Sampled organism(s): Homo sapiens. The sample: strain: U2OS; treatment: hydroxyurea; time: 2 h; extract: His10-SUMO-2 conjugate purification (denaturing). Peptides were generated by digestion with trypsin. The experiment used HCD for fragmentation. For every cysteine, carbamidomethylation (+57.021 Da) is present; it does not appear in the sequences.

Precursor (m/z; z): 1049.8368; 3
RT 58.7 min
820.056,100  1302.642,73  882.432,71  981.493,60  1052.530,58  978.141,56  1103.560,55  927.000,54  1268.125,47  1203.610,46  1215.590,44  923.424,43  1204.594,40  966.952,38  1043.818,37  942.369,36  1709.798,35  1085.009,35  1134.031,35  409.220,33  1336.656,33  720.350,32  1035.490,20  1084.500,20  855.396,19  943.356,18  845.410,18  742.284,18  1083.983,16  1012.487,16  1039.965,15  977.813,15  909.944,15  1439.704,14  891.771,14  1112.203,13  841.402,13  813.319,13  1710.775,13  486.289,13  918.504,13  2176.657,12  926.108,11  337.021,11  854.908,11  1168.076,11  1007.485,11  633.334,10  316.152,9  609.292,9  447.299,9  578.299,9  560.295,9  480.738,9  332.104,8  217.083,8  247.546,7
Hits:
1) TDVCHEAEPVRTLAEHSYAVSSVAEAYR 0.99
Modifications: only the fixed ones
Calculated mass: 3146.4727 Da
Precursor error: +5.0 ppm
Share of listed intensity explained: 57%
Bond coverage: 15 of 27
Source protein: Zinc finger and BTB domain-containing protein 38 (ZBTB38, Q8NAP3)
Location: 206-233
Neutral mass: 3146.489 Da
Fragment matches:
- 1302.64: y(12)
- 882.43: y(8)
- 981.49: y(9)
- 1052.53: y(10)
- 1103.56: y(20)++
- 1268.13: y(23)++
- 1203.61: y(22)++
- 1215.59: y(11)
- 923.42: b(16)++
- 966.95: b(17)++
- 1043.82: parent-H2O+++
- 942.37: b(8)
- 409.22: y(3)
- 1336.66: y(24)++
- 720.35: y(13)++
- 1035.49: y(10)-NH3
- 742.28: b(6)
- 1083.98: b(19)++
- 1039.97: b(18)-NH3++
- 977.81: y(26)+++
- 1439.70: y(13)
- 813.32: b(7)
- 854.91: b(15)++
- 1168.08: y(21)++
- 316.15: b(3)
- 609.29: y(5)
- 217.08: b(2)